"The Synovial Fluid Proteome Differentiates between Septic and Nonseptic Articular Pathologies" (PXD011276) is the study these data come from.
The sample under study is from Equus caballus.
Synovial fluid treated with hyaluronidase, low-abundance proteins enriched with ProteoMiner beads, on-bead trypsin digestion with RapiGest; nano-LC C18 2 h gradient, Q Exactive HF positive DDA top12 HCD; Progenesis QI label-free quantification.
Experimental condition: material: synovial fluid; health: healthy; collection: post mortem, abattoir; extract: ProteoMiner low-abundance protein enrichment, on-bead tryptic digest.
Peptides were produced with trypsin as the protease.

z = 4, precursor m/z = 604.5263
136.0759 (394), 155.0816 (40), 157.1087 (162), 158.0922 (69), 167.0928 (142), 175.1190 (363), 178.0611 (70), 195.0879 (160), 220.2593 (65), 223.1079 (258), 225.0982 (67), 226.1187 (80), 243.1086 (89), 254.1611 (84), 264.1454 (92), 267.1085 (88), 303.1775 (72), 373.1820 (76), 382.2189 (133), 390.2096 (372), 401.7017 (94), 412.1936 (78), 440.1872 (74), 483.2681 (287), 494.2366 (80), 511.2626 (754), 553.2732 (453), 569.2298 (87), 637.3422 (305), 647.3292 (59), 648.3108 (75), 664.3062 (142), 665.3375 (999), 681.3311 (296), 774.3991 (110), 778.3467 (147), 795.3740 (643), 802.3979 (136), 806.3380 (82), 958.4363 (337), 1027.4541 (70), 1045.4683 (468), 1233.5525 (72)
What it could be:
1. RPGAEPGHEGSTGHSYNQYSQR [0.99]
PTMs: none
Chemical formula: C100H147N35O36
Calculated monoisotopic mass: 2414.0748 Da
Share of listed intensity explained: 91%
Neutral mass: 2414.076 Da
Fragment assignments:
b7	665.34
b5	511.26
y6	795.37
y8	1045.47
y4	553.27
imm. Y	136.08
y3	390.21
y1	175.12
y7	958.44
a7	637.34
y5	681.33
a5	483.27
y1-H2O	157.11
internal-GH	195.09
y6-NH3	778.35
internal-GH-CO	167.09
y5-NH3	664.31
b8	802.40
b4	382.22
a8	774.40
b8²⁺	401.70
internal-NQ	243.11
internal-HE	267.11
b2	254.16
internal-PGA	226.12
b5-NH3	494.24
y3-NH3	373.18
b7-NH3	648.31
b13	1233.55
y2	303.18
y8-H2O	1027.45
y1-NH3	158.09
internal-HS	225.10
b7-H2O	647.33
internal-PG	155.08